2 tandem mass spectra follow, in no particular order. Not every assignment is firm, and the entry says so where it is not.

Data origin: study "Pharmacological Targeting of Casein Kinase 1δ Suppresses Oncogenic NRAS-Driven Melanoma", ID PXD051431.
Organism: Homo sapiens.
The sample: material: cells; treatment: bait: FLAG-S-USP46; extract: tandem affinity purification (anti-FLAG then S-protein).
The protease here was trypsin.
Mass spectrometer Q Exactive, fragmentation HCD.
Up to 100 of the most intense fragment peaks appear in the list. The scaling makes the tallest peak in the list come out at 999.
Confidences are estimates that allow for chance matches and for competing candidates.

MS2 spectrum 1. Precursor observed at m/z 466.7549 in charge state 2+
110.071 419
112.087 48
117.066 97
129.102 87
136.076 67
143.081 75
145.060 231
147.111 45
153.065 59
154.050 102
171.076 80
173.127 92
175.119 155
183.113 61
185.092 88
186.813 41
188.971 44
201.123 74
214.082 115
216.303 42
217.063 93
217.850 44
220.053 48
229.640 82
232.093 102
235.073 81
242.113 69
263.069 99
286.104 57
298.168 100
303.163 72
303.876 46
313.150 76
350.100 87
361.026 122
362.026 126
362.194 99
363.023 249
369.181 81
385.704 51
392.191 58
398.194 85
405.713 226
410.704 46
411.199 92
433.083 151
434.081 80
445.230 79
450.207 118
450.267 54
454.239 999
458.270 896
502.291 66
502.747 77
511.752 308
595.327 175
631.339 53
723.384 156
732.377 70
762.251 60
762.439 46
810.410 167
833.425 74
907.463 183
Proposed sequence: TVHSVAYR
How sure: 0.45
Alternative assignments: TVTRHYR, probability 0.15
Observed mass: 931.495 Da
Fragment matches, assuming the first: imm(H) = 110.07, imm(R-NH3) = 112.09, imm(Y) = 136.08, a2 = 173.13, y1 = 175.12, b2-H2O = 183.11, b2 = 201.12, y3-NH3 = 392.19, y6 = 732.38

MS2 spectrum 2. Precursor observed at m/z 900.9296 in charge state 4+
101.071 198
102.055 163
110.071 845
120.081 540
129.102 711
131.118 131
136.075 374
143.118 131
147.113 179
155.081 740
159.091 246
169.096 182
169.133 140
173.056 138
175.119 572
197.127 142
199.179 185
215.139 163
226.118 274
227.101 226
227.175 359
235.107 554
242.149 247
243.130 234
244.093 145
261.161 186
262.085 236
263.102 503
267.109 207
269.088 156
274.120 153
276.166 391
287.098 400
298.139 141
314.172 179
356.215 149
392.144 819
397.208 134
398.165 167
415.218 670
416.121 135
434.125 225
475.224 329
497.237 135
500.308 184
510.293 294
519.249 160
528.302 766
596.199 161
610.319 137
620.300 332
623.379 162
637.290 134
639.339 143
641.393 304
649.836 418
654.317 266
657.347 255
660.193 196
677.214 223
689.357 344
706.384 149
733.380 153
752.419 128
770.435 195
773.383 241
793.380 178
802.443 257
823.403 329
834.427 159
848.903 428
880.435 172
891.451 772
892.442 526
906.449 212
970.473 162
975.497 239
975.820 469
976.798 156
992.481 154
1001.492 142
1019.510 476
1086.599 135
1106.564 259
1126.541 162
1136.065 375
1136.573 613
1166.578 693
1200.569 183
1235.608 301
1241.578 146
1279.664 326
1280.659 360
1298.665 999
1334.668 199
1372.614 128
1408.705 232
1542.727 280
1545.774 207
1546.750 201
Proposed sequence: N[+0.9840]GNM[+15.9949]NEPAENNKPELTWVHEIFQGTLTNETR
How sure: 0.80
Alternative assignments: NGN[+0.9840]M[+15.9949]NEPAENNKPELTWVHEIFQGTLTNETR, probability 0.05
Observed mass: 3599.689 Da
Fragment matches, assuming the first: imm(Q) = 101.07, imm(E) = 102.06, imm(H) = 110.07, imm(F) = 120.08, imm(W) = 159.09, b2 = 173.06, y1 = 175.12, b3-H2O = 269.09, y2 = 276.17, b3 = 287.10, int EPA = 298.14, b4-H2O = 416.12, y4 = 519.25, y5 = 620.30, int PAENNK = 654.32, b6-NH3 = 660.19, b6 = 677.21, y6 = 733.38, y13 2+ = 773.38, y7 = 834.43, y8 = 891.45, y25 3+ = 975.50, y9-H2O = 1001.49, y9 = 1019.51, y19 2+ = 1136.07, y19 2+ isotope = 1136.57, y10 = 1166.58, y11 = 1279.66, y11 isotope = 1280.66, y12 = 1408.71, y13 = 1545.77